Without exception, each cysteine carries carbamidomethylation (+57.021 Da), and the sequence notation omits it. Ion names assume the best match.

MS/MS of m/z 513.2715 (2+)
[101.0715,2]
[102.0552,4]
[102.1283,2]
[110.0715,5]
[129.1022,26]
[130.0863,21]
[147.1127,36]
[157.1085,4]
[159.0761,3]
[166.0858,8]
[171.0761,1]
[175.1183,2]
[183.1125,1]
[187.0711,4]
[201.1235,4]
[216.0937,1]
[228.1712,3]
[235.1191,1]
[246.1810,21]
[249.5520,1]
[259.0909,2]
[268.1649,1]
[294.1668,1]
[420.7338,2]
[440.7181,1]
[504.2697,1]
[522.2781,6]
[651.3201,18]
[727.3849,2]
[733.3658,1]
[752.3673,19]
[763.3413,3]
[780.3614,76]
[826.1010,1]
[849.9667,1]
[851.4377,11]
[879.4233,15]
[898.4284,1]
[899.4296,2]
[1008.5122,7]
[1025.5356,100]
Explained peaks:
* 147.1127 = y_1
* 246.1810 = y_2
* 504.2697 = y_4
* 294.1668 = b_2
* 522.2781 = b_4
* 651.3201 = b_5
* 780.3614 = b_6
* 879.4233 = b_7
* 129.1022 = y_1-H2O
* 130.0863 = y_1-NH3
* 228.1712 = y_2-H2O
* 763.3413 = b_6-NH3
* 752.3673 = a_6
* 851.4377 = a_7
* 1025.5356 = parent
* 259.0909 = int(EE)
* 102.0552 = immonium E
* 110.0715 = immonium H
Interpretation: RHVEEEVK
Certainty: secure
Chemical formula: C43H72N14O15
Monoisotopic mass: 1024.5302 Da
Share of listed intensity explained: 87%
Backbone bonds with an ion: 5 of 7
Order taken from the database: R1-H2, V3-E4

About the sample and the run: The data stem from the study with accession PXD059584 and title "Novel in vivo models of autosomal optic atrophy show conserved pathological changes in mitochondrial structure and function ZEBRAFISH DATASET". The sample under study is from Danio rerio. Proteins were cut into peptides with trypsin. Instrument = Q Exactive. Note that fragments of known charge are reported as if singly charged.